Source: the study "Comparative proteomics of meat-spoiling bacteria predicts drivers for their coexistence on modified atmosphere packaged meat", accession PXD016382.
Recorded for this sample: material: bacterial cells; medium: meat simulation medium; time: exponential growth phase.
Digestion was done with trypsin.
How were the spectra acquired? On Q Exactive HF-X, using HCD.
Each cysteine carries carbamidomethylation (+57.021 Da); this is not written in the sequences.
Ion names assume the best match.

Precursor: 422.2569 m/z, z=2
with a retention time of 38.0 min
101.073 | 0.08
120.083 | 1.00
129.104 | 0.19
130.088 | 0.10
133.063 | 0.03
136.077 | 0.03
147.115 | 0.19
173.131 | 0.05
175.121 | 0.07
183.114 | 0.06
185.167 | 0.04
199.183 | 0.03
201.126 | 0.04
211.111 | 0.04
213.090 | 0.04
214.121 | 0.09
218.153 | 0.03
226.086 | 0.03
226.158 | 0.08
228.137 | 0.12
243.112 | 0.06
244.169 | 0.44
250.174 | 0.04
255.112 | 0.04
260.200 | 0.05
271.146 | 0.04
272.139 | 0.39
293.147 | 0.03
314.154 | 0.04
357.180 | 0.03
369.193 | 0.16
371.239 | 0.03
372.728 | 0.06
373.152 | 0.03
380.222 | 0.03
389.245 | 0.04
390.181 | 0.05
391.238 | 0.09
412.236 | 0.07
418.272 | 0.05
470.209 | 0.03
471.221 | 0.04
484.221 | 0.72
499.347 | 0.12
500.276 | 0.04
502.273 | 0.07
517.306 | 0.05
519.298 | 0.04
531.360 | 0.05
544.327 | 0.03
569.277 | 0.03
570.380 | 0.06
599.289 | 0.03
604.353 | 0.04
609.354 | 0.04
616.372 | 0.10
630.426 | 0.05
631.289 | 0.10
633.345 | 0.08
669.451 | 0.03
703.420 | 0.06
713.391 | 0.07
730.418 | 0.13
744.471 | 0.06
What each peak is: y1 (147.115), y2 (260.200), y3 (389.245), y4 (517.306), y5 (616.372), y6 (730.418), b2 (228.137), y1-H2O (129.104), y1-NH3 (130.088), y4-NH3 (500.276), y6-NH3 (713.391), b2-NH3 (211.111), imm Q (101.073)
Ranked matches:
- LNVQELK [secure]
PTMs: none
Calculated monoisotopic mass: 842.4862 Da
Precursor error: +15.5 ppm
Bonds covered: 6 of 6
Protein: Amino acid ABC transporter ATP-binding protein (RAK27_02835, A0AAW9JVS6)
Probably mixed in: VNVITVAK (2+, m/z 422.28): b2 (214.121), y2 (218.153), y4 (418.272), y5 (531.360), y6 (630.426), y7 (744.471)